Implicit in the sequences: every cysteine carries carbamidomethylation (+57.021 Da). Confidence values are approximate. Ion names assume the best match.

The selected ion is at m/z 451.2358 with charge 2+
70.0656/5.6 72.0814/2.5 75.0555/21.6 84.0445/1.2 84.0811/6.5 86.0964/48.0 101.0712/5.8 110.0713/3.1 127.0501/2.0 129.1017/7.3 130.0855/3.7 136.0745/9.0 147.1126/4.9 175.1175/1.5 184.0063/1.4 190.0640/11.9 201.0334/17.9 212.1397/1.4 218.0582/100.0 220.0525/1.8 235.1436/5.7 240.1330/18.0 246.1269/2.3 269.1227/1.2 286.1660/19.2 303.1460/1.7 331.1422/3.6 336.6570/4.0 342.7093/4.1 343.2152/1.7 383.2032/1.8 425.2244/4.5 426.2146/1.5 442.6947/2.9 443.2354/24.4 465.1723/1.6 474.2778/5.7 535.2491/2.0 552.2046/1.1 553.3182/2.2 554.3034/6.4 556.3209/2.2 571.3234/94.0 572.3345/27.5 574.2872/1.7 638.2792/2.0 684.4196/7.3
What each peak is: [(147.11, "y1 +K"), (474.28, "y4 +GNR"), (571.32, "y5 +P"), (286.17, "y5²⁺"), (684.42, "y6 +I"), (342.71, "y6²⁺"), (218.06, "b2 +GC"), (331.14, "b3 +I"), (129.10, "y1-H2O"), (130.09, "y1-NH3"), (554.30, "y5-NH3"), (190.06, "a2"), (303.15, "a3"), (269.12, "int. PGN"), (425.22, "int. PGNR"), (70.07, "immonium P"), (84.08, "immonium K-NH3"), (86.10, "immonium L/I")]
Candidates, best first:
* GCIPGNRK - 0.99
Chemical formula: C36H64N14O11S | Precursor error: -3.2 ppm | Source protein: Large ribosomal subunit protein uL3 (RPL3, P14126) | Residues: 326-333 | Order not shown by the fragments: G1-C2, G5-R7

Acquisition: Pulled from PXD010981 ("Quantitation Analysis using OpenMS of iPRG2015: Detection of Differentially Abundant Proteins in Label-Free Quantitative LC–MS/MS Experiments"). The biological source of the sample is Saccharomyces cerevisiae. Experimental condition: strain: S288c (ATCC 204508); material: tryptic digest of whole cells with spiked-in protein digests; spike-in mixture: sample 1. The protein sample was treated with trypsin for digestion. MS instrument: Q Exactive | fragmentation: HCD.